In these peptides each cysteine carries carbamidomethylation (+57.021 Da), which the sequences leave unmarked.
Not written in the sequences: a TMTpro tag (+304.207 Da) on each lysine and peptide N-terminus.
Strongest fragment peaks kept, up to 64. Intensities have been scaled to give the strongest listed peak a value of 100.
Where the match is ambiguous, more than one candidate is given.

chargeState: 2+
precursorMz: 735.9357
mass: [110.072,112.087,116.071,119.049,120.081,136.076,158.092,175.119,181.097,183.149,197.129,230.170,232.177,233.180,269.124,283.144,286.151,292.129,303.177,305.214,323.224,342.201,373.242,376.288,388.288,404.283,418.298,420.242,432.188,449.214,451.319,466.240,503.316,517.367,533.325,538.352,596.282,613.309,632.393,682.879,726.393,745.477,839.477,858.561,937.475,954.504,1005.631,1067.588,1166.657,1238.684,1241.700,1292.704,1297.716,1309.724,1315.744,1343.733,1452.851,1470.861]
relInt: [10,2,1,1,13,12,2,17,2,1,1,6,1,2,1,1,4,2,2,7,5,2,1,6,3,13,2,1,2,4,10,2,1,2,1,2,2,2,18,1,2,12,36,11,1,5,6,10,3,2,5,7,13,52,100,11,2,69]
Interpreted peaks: 175.12 [y_1], 303.18 [y_2], 466.24 [y_3], 613.31 [y_4], 726.39 [y_5], 839.48 [y_6], 420.24 [y_6++], 954.50 [y_7], 1067.59 [y_8], 404.28 [b_1], 517.37 [b_2], 632.39 [b_3], 745.48 [b_4], 858.56 [b_5], 1005.63 [b_6], 158.09 [y_1-NH3], 286.15 [y_2-NH3], 449.21 [y_3-NH3], 596.28 [y_4-NH3], 937.48 [y_7-NH3], 376.29 [a_1], 1470.86 [precursor], 342.20 [int(LDI)], 112.09 [imm. R-NH3], 120.08 [imm. F], 136.08 [imm. Y], 305.21 [whole tag]
Putative peptide: VLDILFYQR
Est. probability: 0.99
Formula: C64[13C]7H112N14[15N]2O17
Calculated monoisotopic mass: 1469.8567 Da
Explained intensity: 51%
Backbone bonds with an ion: 8 of 8
Protein match: Rho guanine nucleotide exchange factor 11 (ARHGEF11, A0A9F5MYE5)
Residues: 706-714
Species: Python bivittatus

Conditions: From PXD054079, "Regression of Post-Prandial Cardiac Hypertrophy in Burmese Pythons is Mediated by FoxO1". Organism of origin: Python bivittatus. Sample conditions: material: heart ventricle tissue; mixed: pooled feeding timepoints (TMT multiplex). Proteins were subjected to digestion with trypsin. The mass spectrometer used for acquisition was Q Exactive HF-X. Note that fragments of known charge are reported as if singly charged.